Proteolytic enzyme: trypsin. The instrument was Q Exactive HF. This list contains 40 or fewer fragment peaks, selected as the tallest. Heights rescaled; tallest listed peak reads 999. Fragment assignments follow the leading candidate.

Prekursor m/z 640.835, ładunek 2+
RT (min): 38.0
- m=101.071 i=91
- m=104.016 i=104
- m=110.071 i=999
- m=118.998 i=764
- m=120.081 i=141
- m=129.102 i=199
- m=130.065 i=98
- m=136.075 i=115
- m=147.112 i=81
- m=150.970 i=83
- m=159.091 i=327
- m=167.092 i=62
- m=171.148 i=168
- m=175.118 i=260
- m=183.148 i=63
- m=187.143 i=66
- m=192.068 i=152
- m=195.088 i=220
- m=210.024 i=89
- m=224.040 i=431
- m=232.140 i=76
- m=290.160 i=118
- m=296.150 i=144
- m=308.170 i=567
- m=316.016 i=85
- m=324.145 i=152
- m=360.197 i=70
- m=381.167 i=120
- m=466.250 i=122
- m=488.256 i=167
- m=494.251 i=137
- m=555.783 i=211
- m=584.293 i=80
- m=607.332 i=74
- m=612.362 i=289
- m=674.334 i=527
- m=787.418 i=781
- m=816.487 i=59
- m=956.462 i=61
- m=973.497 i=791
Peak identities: immonium Q at 101.071, immonium H at 110.071, immonium W at 159.091, int GH-CO at 167.092, y1 at 175.118, int GH at 195.088, y2 at 232.140, b3-H2O at 290.160, int HW-CO at 296.150, b3 at 308.170, int HW at 324.145, y3 at 360.197, int GHW at 381.167, y4 at 488.256, b4 at 494.251, y8²⁺ at 555.783, y9²⁺ at 584.293, b5 at 607.332, y5 at 674.334, y6 at 787.418, y7 at 973.497
Possible sequences:
1. IGHWLWQQGR | confident, 99%
Elemental formula: C60H85N19O13
Calculated mass: 1279.6574 Da
Cleavages seen: 9 of 9
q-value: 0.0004
Order not shown by the fragments: none